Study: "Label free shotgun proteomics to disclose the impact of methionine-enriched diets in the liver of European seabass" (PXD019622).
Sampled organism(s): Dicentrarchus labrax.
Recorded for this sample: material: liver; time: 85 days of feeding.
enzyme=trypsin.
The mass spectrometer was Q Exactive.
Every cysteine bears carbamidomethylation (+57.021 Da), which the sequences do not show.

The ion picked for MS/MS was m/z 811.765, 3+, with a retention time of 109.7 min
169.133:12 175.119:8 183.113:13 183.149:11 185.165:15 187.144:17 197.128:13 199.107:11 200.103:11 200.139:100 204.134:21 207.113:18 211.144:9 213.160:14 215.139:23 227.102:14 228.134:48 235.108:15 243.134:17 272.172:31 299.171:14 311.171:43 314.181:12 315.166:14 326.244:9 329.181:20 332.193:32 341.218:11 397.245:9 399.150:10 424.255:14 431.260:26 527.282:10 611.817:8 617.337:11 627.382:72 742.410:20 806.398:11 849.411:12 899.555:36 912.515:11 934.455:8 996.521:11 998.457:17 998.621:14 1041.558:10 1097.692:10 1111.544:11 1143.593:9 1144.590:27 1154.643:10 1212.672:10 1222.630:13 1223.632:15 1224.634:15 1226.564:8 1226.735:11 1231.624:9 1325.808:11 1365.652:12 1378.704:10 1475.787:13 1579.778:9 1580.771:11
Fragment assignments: 204.13 y2 +GK, 332.19 y3 +Q, 431.26 y4 +V, 627.38 y6 +PV, 742.41 y7 +D, 912.52 y9 +AV, 1041.56 y10 +E, 1154.64 y11 +L, 1475.79 y14 +PSH, 996.52 y19++, 228.13 b2 +NI, 329.18 b3 +T, 314.18 y3-H2O, 315.17 y3-NH3, 311.17 b3-H2O, 424.26 b4-H2O, 200.14 a2, 169.13 internal-PV-CO, 187.14 internal-IT-CO, 197.13 internal-PV, 215.14 internal-IT, 243.13 internal-LE
Proposed peptides:
1. NITLSLMANPSHLEAVDPVVQGK (0.99)
PTMs: none
Elemental formula: C106H177N29O34S
Theoretical neutral mass: 2432.2733 Da
Matched intensity: 51%
Bonds covered: 12 of 22
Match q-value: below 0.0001
Likely co-fragmented peptide: QAVVEVVPSASALIIK [z=2] - 200.10 b2, 299.17 b3, 527.28 b5, 899.56 y9, 998.62 y10, 1097.69 y11, 1226.74 y12, 1325.81 y13